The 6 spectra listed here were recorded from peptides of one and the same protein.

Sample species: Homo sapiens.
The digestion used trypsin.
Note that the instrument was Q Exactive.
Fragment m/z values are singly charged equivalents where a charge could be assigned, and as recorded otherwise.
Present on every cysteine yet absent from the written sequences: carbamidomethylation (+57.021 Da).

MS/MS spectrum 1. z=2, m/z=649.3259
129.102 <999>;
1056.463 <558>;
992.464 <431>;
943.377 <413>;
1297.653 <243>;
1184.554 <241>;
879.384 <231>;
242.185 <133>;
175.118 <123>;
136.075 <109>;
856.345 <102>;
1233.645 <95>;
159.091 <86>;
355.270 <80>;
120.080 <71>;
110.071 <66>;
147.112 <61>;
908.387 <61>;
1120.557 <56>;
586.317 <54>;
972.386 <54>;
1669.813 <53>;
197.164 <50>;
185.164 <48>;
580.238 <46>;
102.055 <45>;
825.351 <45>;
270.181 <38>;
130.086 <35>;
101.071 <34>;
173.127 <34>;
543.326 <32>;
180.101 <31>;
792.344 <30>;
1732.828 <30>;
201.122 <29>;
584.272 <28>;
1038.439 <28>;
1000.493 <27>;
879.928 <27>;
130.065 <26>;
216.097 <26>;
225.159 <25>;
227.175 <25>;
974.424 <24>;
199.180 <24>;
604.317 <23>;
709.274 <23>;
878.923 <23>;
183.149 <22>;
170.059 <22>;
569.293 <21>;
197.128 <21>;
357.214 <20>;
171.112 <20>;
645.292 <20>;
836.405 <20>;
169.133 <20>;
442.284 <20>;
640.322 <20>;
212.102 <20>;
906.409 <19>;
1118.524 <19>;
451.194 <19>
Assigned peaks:
* 102.06 = immonium E
* 120.08 = immonium F
* 175.12 = y1
* 225.16 = b2-NH3
* 242.19 = b2
* 355.27 = b3
* 451.19 = y3
* 580.24 = y4
* 584.27 = y9-NH3++
* 640.32 = prec-H2O++
* 709.27 = y5
* 792.34 = y6-CH4SO
* 856.35 = y6
* 879.38 = y7-CH4SO
* 943.38 = y7
* 992.46 = y8-CH4SO
* 1056.46 = y8
* 1120.56 = y9-CH4SO
* 1184.55 = y9
Rank 1: LKLSFEEM(+15.99)ER, 99%

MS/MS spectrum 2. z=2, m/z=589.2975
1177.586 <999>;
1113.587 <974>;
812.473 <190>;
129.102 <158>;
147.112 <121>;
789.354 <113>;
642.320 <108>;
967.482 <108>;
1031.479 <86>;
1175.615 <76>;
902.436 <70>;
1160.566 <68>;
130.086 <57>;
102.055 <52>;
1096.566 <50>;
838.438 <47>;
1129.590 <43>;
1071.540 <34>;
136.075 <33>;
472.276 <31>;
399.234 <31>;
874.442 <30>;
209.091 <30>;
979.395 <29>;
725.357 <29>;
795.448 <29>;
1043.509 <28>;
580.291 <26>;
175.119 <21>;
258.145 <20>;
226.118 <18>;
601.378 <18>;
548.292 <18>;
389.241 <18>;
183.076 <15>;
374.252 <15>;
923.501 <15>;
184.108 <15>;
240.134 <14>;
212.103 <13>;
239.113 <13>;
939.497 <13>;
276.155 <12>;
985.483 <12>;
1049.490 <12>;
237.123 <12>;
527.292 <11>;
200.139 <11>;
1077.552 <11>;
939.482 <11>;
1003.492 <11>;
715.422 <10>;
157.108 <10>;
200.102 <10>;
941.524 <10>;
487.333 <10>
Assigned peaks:
* 102.06 = immonium E
* 129.10 = y1-H2O
* 130.09 = y1-NH3
* 147.11 = y1
* 258.15 = y2-H2O
* 276.16 = y2
* 389.24 = y3
* 399.23 = b3
* 472.28 = y4-CH4SO
* 527.29 = b4
* 580.29 = prec-H2O++
* 642.32 = b5
* 725.36 = b6-CH4SO
* 789.35 = b6
* 838.44 = b7-CH4SO
* 874.44 = a7
* 902.44 = b7
* 967.48 = b8-CH4SO
* 1031.48 = b8
* 1177.59 = prec
Rank 1: RIEQDM(+15.99)LEK, 99%

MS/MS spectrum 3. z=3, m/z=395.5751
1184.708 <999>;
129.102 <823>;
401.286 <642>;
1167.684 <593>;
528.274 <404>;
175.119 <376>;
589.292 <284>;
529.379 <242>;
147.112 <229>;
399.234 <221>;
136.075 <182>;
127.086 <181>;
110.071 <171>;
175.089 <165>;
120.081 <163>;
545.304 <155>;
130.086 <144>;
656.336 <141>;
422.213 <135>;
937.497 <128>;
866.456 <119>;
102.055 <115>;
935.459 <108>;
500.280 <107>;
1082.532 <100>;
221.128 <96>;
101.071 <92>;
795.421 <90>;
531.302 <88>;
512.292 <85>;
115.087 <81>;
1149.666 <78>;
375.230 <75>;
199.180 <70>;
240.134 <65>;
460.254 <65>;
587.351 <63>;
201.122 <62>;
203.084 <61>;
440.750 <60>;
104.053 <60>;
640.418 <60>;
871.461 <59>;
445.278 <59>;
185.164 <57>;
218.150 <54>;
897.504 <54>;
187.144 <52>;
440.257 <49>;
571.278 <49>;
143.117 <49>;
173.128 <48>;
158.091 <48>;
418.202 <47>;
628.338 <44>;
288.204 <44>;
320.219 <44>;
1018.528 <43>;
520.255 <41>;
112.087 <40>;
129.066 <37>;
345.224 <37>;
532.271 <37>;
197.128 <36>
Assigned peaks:
* 101.07 = immonium Q
* 102.06 = immonium E
* 112.09 = immonium R-NH3
* 127.09 = b2-NH3++
* 158.09 = y1-NH3
* 175.12 = y1
* 288.20 = y2
* 399.23 = b3
* 401.29 = y3
* 440.26 = b7-H2O++
* 440.75 = b7-NH3++
* 500.28 = a4
* 528.27 = b4
* 529.38 = y4
* 628.34 = a5
* 640.42 = y5-NH3
* 656.34 = b5
* 897.50 = b7
* 1184.71 = prec
Rank 1: RIEEQKLLR, 99%

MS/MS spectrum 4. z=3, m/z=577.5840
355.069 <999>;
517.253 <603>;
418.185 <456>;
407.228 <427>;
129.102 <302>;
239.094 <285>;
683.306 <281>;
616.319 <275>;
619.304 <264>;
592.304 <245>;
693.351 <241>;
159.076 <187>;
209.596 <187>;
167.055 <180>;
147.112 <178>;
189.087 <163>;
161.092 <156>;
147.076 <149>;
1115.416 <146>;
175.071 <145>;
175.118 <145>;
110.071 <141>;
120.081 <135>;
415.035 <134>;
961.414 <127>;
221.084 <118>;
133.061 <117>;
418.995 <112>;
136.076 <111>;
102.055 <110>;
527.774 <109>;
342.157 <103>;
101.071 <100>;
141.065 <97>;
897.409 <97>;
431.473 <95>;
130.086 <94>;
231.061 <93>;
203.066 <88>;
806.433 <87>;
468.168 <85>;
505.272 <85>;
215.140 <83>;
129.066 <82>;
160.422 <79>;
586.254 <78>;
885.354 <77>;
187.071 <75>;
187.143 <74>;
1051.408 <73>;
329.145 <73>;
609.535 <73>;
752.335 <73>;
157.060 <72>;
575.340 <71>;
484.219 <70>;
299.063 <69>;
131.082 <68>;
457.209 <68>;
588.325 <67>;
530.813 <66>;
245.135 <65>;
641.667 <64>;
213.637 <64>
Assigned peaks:
* 102.06 = immonium E
* 129.10 = y1-H2O
* 130.09 = y1-NH3
* 136.08 = immonium Y
* 147.08 = y2-NH3++
* 147.11 = y1
* 209.60 = b3++
* 342.16 = y5++
* 418.19 = b3
* 457.21 = y3
* 517.25 = b4
* 586.25 = y4
* 588.33 = a5
* 616.32 = b5
* 619.30 = y5-CH4SO
* 683.31 = y5
* 752.34 = y6-H2O
* 885.35 = y7
* 897.41 = b8-CH4SO
* 1115.42 = y9
Rank 1: RNM(+15.99)VVDDDSPEM(+15.99)YK, 99%

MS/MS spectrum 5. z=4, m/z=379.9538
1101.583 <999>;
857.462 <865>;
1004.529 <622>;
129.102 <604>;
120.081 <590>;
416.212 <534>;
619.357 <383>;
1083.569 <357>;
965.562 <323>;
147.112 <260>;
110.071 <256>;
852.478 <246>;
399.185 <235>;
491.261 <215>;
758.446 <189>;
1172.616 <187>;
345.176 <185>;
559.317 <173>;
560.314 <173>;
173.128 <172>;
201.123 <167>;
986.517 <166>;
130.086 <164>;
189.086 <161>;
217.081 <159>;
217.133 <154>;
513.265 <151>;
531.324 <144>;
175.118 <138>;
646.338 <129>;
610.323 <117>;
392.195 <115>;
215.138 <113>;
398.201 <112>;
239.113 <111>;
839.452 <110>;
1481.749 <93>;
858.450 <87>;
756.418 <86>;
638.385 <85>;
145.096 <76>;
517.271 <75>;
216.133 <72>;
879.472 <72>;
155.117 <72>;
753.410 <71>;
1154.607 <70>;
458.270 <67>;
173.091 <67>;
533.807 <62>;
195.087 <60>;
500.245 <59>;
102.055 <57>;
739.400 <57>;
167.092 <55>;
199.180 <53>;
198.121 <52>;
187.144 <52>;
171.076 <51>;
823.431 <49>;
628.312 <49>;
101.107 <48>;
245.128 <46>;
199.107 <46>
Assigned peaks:
* 101.11 = a1
* 102.06 = immonium E
* 110.07 = immonium H
* 120.08 = immonium F
* 129.10 = y1-H2O
* 130.09 = y1-NH3
* 147.11 = y1
* 173.09 = b3++
* 189.09 = SE-CO internal
* 198.12 = b2-H2O
* 199.11 = b2-NH3
* 216.13 = b2
* 217.08 = SE internal
* 217.13 = PF-CO internal
* 239.11 = TH internal
* 245.13 = PF internal
* 345.18 = b3
* 392.20 = y3
* 398.20 = b4-H2O
* 399.19 = b4-NH3
* 416.21 = b4
* 491.26 = y4
* 513.27 = b5
* 619.36 = y5
* 756.42 = y6
* 839.45 = y7-H2O
* 857.46 = y7
* 986.52 = y8-H2O
* 1004.53 = y8
* 1083.57 = y9-H2O
* 1101.58 = y9
* 1154.61 = y10-H2O
* 1172.62 = y10
Rank 1: KSEAPFTHKVNMK, 99%

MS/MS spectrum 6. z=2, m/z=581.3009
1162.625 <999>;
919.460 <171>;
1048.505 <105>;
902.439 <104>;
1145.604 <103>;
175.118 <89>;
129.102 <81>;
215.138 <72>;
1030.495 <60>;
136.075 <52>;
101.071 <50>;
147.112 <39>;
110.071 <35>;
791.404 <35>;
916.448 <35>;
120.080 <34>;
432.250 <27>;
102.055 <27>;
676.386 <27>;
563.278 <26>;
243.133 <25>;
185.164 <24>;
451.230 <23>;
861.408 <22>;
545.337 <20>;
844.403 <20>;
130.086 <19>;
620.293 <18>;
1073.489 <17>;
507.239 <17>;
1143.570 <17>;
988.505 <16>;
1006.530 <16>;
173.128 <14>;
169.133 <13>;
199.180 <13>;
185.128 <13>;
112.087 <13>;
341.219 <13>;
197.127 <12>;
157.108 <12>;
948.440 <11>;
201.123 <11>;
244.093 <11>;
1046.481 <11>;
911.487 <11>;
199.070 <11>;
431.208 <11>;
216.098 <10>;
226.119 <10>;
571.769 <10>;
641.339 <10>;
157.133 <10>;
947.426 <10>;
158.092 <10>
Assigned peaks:
* 101.07 = immonium Q
* 102.06 = immonium E
* 112.09 = immonium R-NH3
* 157.11 = y1-H2O
* 158.09 = y1-NH3
* 175.12 = y1
* 215.14 = a2
* 243.13 = b2
* 432.25 = y3
* 451.23 = y7-H2O++
* 545.34 = y4
* 791.40 = y6
* 902.44 = y7-NH3
* 919.46 = y7
* 1030.50 = y8-H2O
* 1048.51 = y8
Rank 1: IEQDMLEKR, 99%

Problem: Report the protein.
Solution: Nexilin (NEXN, Q0ZGT2).

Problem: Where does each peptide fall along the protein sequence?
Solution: RIEQDMLEK (128-136), IEQDMLEKR (129-137), LKLSFEEMER (310-319), RNMVVDDDSPEMYK (349-362), KSEAPFTHKVNMK (502-514), RIEEQKLLR (531-539).

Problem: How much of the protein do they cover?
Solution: Residue count: 56 covered of 675 total (8%).